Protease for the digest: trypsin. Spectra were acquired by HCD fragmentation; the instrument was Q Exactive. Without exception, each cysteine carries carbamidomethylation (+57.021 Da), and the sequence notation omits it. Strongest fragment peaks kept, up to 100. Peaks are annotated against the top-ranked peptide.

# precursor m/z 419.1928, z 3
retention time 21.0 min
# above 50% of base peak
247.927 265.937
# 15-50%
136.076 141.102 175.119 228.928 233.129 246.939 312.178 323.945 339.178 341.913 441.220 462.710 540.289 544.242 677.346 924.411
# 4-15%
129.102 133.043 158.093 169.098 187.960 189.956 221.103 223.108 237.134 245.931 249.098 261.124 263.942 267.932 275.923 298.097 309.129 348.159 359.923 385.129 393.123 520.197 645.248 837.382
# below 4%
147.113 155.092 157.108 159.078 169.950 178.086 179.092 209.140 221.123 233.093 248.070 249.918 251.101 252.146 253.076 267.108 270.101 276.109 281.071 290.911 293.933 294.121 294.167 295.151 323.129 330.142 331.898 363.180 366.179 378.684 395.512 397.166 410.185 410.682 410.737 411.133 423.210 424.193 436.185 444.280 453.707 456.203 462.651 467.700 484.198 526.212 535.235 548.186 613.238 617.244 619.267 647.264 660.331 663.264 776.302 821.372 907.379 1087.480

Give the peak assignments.
y1 at 175.12 | y2 at 312.18 | y3 at 441.22 | y4 at 540.29 | y5 at 677.35 | y5^2 at 339.18 | y6 at 837.38 | y7 at 924.41 | y7^2 at 462.71 | y8 at 1087.48 | y8^2 at 544.24 | y9^3 at 395.51 | b2 at 169.10 | y1-H2O at 157.11 | y1-NH3 at 158.09 | y2-H2O at 294.17 | y2-NH3 at 295.15 | y3-H2O at 423.21 | y3-NH3 at 424.19 | y6-H2O^2 at 410.19 | y6-NH3^2 at 410.68 | y7-NH3 at 907.38 | y7-H2O^2 at 453.71 | y8-H2O^2 at 535.24 | a2 at 141.10 | internal HV-CO at 209.14 | internal YS-CO at 223.11 | internal YS-H2O at 233.09 | internal PY-CO at 233.13 | internal HV at 237.13 | internal SC at 248.07 | internal EH-H2O at 249.10 | internal YS at 251.10 | internal PY at 261.12 | internal EH at 267.11 | internal CH-CO at 270.10 | internal CH at 298.10 | internal HVE at 366.18 | internal SCH at 385.13 | internal YSC-H2O at 393.12 | internal CHV at 397.17 | internal YSC at 411.13 | internal SCHV at 484.20 | internal CHVE at 526.21 | internal PYSCH at 645.25 | imm C(cam) at 133.04 | imm Y at 136.08

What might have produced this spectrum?
1. APYSCHVEHR	99%